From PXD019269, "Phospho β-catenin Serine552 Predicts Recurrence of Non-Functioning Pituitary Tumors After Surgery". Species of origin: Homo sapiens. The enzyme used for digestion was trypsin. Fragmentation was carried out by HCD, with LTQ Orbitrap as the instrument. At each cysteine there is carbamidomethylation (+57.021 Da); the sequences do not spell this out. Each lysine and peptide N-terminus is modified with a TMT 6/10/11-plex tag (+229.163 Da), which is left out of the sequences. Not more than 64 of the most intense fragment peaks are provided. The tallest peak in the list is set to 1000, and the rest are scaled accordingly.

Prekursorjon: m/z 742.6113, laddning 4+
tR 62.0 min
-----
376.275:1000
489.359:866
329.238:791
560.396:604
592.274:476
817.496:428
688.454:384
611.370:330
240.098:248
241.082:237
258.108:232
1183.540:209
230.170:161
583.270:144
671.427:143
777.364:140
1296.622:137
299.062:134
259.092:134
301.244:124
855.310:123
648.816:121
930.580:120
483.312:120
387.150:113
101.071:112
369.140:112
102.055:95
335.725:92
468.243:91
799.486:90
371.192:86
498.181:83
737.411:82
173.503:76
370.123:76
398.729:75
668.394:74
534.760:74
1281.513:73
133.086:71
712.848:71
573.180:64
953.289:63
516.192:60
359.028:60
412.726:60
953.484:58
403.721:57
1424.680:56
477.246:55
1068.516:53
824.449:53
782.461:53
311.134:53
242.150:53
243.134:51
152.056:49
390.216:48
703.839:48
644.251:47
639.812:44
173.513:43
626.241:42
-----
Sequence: VPGQGS(+79.97)SEDDLQEEEQIEQAIK [fair]; else VPGQGSS(+79.97)EDDLQEEEQIEQAIK [speculative]
Protein: Secretogranin-2 (SCG2, P13521)
Protein positions: 527-548
Taxon: Homo sapiens
Neutral mass: 2966.416 Da
Explained peaks (best match):
101.071  imm Q
102.055  imm E
230.170  intact tag
240.098  internal QE-H2O
241.082  internal EE-H2O
242.150  internal LQ
243.134  internal IE
258.108  internal QE
259.092  internal EE
301.244  a1
329.238  b1
369.140  internal QEE-H2O
371.192  internal LQE
376.275  y1
387.150  internal QEE
483.312  b3
489.359  y2
516.192  internal QEEE
560.396  y3
611.370  b4
668.394  b5
671.427  y4-NH3
688.454  y4
737.411  b6-H3PO4
799.486  y5-H2O
817.496  y5
824.449  b7-H3PO4
930.580  y6
953.484  b8-H3PO4
1068.516  b9-H3PO4
1183.540  b10-H3PO4
1281.513  b10
1296.622  b11-H3PO4
1424.680  b12-H3PO4